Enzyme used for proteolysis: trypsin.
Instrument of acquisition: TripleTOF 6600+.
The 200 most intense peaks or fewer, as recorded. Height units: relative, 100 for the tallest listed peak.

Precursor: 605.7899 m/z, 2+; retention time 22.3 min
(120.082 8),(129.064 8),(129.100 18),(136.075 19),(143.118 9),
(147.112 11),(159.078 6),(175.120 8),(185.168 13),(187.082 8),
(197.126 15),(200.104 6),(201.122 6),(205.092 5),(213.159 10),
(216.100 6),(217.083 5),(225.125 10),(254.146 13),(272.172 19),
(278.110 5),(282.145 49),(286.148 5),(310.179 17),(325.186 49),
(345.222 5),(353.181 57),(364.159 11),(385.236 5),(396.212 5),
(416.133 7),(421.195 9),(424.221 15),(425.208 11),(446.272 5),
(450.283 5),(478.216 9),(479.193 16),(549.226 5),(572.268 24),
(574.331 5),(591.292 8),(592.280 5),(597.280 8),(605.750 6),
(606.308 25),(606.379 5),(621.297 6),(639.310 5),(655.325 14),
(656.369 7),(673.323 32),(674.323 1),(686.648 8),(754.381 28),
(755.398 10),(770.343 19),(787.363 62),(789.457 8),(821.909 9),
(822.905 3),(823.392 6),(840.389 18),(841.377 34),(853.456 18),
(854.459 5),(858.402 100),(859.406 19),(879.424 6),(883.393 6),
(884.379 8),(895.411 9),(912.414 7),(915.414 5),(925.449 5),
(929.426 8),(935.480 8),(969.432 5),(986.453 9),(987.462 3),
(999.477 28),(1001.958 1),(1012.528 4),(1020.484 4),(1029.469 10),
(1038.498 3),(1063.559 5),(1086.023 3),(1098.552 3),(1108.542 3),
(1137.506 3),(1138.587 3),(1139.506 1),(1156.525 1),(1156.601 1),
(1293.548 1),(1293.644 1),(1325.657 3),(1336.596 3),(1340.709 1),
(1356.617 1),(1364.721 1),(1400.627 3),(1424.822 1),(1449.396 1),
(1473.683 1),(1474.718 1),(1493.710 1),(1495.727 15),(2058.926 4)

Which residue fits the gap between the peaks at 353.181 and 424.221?
Gap: 71.040 | Match: alanine (A) | Residue mass: 71.037

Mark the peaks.
147.112 is y1, 310.179 is y2, 425.208 is y3, 572.268 is y4, 673.323 is y5, 787.363 is y6, 858.402 is y7, 929.426 is y8, 986.453 is y9, 225.125 is b2, 282.145 is b3, 353.181 is b4, 424.221 is b5, 639.310 is b7, 770.343 is y6-NH3, 840.389 is y7-H2O, 841.377 is y7-NH3, 421.195 is y7-NH3++, 912.414 is y8-NH3, 969.432 is y9-NH3, 621.297 is b7-H2O, 883.393 is b9-H2O, 884.379 is b9-NH3, 197.126 is a2, 254.146 is a3, 325.186 is a4, 597.280 is p-NH3++, 200.104 is int GAA, 216.100 is int NT, 120.082 is imm. F, 136.075 is imm. Y, 674.323 is y5 isotope, 859.406 is y7 isotope, 987.462 is y9 isotope

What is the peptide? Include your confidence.
  [-17.0265]-QIGAANTFDYK (very high, 99%)

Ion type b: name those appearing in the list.
b2, b3, b4, b5 and b7.

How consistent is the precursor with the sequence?
theoretical_mz=605.7906; error=-1.1 ppm.

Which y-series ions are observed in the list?
y1, y2, y3, y4, y5, y6, y7, y8 and y9.